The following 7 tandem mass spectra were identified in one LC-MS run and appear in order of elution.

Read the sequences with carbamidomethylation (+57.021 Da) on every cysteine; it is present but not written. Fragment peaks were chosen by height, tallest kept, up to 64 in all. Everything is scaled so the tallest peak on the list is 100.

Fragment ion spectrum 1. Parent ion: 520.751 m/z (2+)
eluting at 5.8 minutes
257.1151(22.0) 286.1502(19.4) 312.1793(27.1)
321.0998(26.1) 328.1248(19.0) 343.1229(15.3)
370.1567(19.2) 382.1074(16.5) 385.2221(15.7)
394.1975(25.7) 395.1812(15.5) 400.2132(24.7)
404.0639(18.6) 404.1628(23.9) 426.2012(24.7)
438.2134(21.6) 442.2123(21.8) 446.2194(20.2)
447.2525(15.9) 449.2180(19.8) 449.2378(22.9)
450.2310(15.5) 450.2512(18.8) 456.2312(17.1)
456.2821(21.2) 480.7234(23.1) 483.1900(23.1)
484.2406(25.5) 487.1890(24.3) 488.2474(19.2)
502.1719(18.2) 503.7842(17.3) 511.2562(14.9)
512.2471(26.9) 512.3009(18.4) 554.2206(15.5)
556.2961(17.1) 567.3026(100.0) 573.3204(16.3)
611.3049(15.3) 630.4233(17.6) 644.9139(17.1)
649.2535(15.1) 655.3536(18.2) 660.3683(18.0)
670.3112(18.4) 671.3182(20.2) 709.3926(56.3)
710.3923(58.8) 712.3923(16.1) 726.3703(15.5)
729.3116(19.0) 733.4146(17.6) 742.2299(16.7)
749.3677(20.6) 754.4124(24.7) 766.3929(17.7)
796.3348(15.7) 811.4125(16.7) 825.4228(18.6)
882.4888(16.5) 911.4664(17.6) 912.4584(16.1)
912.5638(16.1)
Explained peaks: 312.1793 y2 +HR, 449.2378 y3 +H, 709.3926 y5 +FI, 911.4664 y7 +SD, 456.2312 y7 2+, 729.3116 b6
First choice: ESDFIHHR
Probability correct: 0.90
Other contenders: none
Elemental formula: C45H65N15O14 | Monoisotopic mass: 1039.4835 Da | Residues whose order the peaks leave open: S2-D3, F4-I5, H7-R8

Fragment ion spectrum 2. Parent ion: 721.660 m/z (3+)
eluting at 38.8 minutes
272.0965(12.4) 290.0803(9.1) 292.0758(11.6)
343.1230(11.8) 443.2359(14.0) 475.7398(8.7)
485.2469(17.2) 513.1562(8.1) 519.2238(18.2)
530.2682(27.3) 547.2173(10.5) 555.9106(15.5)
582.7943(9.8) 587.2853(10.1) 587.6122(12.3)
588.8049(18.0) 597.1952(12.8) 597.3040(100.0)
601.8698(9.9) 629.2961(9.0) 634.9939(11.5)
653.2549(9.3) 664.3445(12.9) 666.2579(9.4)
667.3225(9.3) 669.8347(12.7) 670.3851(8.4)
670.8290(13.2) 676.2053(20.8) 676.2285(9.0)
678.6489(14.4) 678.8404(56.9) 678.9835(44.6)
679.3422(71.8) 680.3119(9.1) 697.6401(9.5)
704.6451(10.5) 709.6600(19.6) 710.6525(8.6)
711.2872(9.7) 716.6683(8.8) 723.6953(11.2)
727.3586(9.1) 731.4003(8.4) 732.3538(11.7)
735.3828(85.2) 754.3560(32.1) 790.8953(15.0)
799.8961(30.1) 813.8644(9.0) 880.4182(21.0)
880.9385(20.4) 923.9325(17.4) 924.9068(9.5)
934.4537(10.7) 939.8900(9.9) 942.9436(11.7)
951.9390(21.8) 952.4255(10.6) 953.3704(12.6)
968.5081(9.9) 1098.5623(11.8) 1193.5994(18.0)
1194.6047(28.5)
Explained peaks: 443.2359 y4, 530.2682 y5 +S, 667.3225 y6 +H, 754.3560 y7 +S, 968.5081 y9 +TL, 1193.5994 y11 +PQ, 597.3040 y11 2+, 678.8404 y12 2+ +Y, 735.3828 y13 2+ +I, 799.8961 y14 2+ +E, 951.9390 y17 2+ +GSC, 475.7398 y9-H2O 2+, 669.8347 y12-H2O 2+, 790.8953 y14-H2O 2+, 942.9436 y17-H2O 2+, 676.2053 b6-H2O, 290.0803 internal CE, 664.3445 internal PQTLSH, 679.3422 y12 2+ isotope
First choice: EMGSCEIYPQTLSHSPNGR
Probability correct: 0.99
Other contenders: none
Elemental formula: C89H139N27O32S2 | Monoisotopic mass: 2161.9521 Da | Residues whose order the peaks leave open: E1-M2, G3-C5, P9-Q10, T11-L12, P16-R19

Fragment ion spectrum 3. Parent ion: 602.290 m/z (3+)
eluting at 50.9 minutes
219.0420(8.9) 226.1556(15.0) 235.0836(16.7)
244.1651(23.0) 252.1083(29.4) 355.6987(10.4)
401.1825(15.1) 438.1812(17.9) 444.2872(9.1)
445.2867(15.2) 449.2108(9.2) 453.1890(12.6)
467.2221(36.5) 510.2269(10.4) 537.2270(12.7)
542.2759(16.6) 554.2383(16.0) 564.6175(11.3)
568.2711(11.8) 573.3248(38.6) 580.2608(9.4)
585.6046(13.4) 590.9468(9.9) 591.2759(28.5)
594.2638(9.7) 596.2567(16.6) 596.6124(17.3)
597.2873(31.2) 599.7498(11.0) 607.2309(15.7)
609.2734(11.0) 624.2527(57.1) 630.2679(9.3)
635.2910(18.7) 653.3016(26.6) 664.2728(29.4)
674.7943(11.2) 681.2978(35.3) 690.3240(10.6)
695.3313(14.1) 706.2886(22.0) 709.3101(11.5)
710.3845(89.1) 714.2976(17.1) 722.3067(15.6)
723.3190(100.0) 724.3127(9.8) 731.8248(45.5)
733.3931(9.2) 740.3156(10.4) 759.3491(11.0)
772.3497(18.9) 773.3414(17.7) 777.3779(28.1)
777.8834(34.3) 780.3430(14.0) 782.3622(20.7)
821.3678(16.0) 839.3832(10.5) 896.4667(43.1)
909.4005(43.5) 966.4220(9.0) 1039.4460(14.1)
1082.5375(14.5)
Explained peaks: 244.1651 y2 +PK, 444.2872 y4 +TV, 573.3248 y5 +E, 710.3845 y6 +H, 355.6987 y6 2+, 896.4667 y7 +W, 1082.5375 y8 +W, 777.3779 y12 2+, 252.1083 b2 +NH, 438.1812 b4 +AD, 624.2527 b5 +W, 723.3190 b6 +V, 909.4005 b7 +W, 681.2978 b10 2+ +WHE, 731.8248 b11 2+ +T, 226.1556 y2-H2O, 235.0836 b2-NH3, 607.2309 b5-NH3, 706.2886 b6-NH3, 772.3497 b12-H2O 2+, 821.3678 b13-NH3 2+, 596.2567 a5, 695.3313 a6, 596.6124 prec-NH3 3+, 401.1825 internal DWV, 453.1890 internal WHE, 467.2221 internal HETV, 510.2269 internal WWH, 554.2383 internal WHET, 777.8834 y12 2+ isotope
First choice: NHADWVWWHETVPK
Probability correct: 0.99
Other contenders: none
Elemental formula: C86H113N23O21 | Monoisotopic mass: 1803.8481 Da | Residues whose order the peaks leave open: N1-H2, A3-D4, P13-K14

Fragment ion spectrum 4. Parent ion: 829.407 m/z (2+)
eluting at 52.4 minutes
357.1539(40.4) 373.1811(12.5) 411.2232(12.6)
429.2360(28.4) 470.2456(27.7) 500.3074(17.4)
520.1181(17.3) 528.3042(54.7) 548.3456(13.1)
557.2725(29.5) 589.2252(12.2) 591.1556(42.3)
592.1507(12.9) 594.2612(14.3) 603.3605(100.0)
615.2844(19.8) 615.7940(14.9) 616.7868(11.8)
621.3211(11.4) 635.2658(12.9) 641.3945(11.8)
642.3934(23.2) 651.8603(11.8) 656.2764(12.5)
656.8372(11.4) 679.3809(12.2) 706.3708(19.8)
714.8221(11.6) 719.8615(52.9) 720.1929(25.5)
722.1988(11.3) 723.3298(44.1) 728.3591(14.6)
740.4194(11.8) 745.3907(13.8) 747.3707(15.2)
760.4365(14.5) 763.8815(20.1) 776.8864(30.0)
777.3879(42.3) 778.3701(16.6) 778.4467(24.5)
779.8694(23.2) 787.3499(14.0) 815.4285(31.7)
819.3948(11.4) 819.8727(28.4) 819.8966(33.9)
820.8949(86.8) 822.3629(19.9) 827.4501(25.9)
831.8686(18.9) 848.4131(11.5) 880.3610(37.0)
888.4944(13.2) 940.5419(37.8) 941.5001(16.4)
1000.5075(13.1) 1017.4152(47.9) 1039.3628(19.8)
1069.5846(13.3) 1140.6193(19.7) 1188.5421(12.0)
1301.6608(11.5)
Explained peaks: 357.1539 y3 +HNS, 557.2725 y5 +SL, 880.3610 y7 +YC, 1017.4152 y8 +H, 615.2844 y10 2+ +VL, 723.3298 y12 2+ +TD, 779.8694 y13 2+ +L, 429.2360 b4, 528.3042 b5 +V, 641.3945 b6 +L, 778.4467 b7 +H, 941.5001 b8 +Y, 1301.6608 b11 +CSL, 719.8615 b12 2+ +H, 776.8864 b13 2+ +N, 714.8221 y12-NH3 2+, 411.2232 b4-H2O, 760.4365 b7-H2O, 500.3074 a5, 820.8949 prec-NH3 2+, 777.3879 b13 2+ isotope
First choice: VLTDVLHYCSLHNS
Probability correct: 0.99
Other contenders: none
Elemental formula: C72H112N20O23S | Monoisotopic mass: 1656.7930 Da | Residues whose order the peaks leave open: T3-D4, S10-L11

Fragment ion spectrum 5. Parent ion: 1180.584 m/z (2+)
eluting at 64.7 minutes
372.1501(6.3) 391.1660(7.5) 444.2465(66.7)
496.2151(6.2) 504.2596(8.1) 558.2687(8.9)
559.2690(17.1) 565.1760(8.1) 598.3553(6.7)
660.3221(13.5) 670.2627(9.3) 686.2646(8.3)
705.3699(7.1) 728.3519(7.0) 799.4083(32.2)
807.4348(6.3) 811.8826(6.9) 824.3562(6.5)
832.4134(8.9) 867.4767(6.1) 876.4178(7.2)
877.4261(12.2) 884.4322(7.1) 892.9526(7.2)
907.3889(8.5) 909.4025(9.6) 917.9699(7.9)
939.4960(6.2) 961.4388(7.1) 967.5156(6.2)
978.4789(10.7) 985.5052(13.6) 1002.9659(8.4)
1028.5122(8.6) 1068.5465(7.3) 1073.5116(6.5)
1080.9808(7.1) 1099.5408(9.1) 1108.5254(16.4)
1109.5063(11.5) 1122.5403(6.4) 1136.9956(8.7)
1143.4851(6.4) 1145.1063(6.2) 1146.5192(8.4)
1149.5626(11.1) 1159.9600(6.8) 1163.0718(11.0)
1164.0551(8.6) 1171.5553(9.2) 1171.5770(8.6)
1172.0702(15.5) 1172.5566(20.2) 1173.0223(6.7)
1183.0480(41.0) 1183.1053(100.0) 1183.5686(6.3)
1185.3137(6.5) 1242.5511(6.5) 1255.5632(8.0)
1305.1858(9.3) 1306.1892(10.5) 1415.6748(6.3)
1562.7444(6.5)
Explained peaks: 444.2465 y4, 559.2690 y5 +D, 660.3221 y6 +T, 907.3889 y8 +SC, 558.2687 b4, 799.4083 b6 +QL, 985.5052 b8 +SV, 967.5156 b8-H2O, 892.9526 b15-NH3 2+, 1171.5770 prec-H2O 2+, 1172.0702 prec-NH3 2+, 372.1501 internal NEQ
First choice: WKNEQLSVQNILSCTDPEAK
Probability correct: 0.90
Other contenders: none
Elemental formula: C101H162N28O35S | Monoisotopic mass: 2359.1478 Da | Residues whose order the peaks leave open: W1-E4, Q5-L6, S7-V8, Q9-L12, S13-C14, P17-K20

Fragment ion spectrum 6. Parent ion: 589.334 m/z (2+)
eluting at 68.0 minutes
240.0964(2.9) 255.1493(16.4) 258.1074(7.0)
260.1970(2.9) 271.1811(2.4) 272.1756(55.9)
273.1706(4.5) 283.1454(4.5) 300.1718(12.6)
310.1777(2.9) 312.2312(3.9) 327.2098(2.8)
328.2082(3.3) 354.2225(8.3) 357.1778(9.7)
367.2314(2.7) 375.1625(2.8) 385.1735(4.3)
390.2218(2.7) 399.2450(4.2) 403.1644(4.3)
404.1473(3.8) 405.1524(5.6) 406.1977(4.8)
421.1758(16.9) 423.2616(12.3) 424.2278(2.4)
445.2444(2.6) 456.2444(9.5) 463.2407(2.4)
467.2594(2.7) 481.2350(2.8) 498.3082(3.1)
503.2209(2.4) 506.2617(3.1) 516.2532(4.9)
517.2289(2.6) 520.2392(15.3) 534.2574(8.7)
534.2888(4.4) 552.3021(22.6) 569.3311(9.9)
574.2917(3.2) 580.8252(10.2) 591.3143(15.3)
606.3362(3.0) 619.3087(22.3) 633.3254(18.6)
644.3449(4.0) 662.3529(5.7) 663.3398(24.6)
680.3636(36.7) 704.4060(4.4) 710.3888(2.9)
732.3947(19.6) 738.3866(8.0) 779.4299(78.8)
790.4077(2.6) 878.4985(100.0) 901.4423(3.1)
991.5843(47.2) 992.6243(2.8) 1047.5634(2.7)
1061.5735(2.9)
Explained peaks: 260.1970 y2 +LK, 423.2616 y3 +Y, 552.3021 y4 +E, 680.3636 y5 +Q, 779.4299 y6 +V, 390.2218 y6 2+, 878.4985 y7 +V, 991.5843 y8 +L, 300.1718 b2 +WL, 399.2450 b3 +V, 498.3082 b4 +V, 534.2888 y4-H2O, 662.3529 y5-H2O, 663.3398 y5-NH3, 738.3866 b6-NH3, 901.4423 b7-NH3, 272.1756 a2, 580.8252 prec-NH3 2+, 240.0964 internal QE-H2O, 258.1074 internal QE, 312.2312 internal LVV, 357.1778 internal VQE, 403.1644 internal QEY-H2O, 406.1977 internal EYL, 421.1758 internal QEY, 456.2444 internal VVQE, 520.2392 internal VQEY, 534.2574 internal QEYL
First choice: WLVVQEYLK
Probability correct: 0.99
Other contenders: none
Elemental formula: C58H88N12O14 | Monoisotopic mass: 1176.6543 Da | Residues whose order the peaks leave open: L8-K9

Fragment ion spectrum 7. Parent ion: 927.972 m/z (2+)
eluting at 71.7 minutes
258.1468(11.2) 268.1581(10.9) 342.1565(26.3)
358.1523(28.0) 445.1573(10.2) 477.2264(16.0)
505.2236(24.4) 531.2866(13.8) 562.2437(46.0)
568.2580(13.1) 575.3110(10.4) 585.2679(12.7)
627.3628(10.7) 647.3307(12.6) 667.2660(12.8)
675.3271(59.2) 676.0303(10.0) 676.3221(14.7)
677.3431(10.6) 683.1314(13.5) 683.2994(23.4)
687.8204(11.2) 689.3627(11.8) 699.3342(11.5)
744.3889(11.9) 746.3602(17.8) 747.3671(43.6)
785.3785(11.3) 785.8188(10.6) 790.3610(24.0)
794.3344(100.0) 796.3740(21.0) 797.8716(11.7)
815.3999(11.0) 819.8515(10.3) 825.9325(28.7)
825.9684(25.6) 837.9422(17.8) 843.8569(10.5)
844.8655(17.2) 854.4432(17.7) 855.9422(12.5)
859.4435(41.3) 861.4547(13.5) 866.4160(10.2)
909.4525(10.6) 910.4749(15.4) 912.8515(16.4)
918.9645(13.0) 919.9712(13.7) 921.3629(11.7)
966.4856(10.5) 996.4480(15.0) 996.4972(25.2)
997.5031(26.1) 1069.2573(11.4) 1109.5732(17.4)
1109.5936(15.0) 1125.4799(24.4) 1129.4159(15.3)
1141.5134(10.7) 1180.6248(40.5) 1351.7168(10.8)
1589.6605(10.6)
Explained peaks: 683.2994 y5, 796.3740 y6 +I, 909.4525 y7 +L, 996.4972 y8 +S, 1109.5936 y9 +I, 1180.6248 y10 +A, 825.9325 y14 2+, 854.4432 y15 2+ +G, 342.1565 b3 +FGH, 505.2236 b4 +Y, 562.2437 b5 +G, 675.3271 b6 +I, 746.3602 b7 +A, 859.4435 b8 +I, 477.2264 a4, 647.3307 a6, 918.9645 prec-H2O 2+, 358.1523 internal GHY, 997.5031 y8 isotope
First choice: FGHYGIAISLITYEDR
Probability correct: 0.99
Other contenders: none
Elemental formula: C86H127N21O25 | Monoisotopic mass: 1853.9312 Da | Residues whose order the peaks leave open: T12-R16

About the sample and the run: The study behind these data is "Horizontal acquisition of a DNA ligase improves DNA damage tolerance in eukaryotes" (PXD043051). The sample was sourced from Adineta vaga. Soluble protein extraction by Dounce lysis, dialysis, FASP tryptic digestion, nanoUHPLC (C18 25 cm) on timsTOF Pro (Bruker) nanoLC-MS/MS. Experimental condition: material: whole animal soluble protein extract. The protease here was trypsin. The mass spectrometer used for acquisition was timsTOF Pro.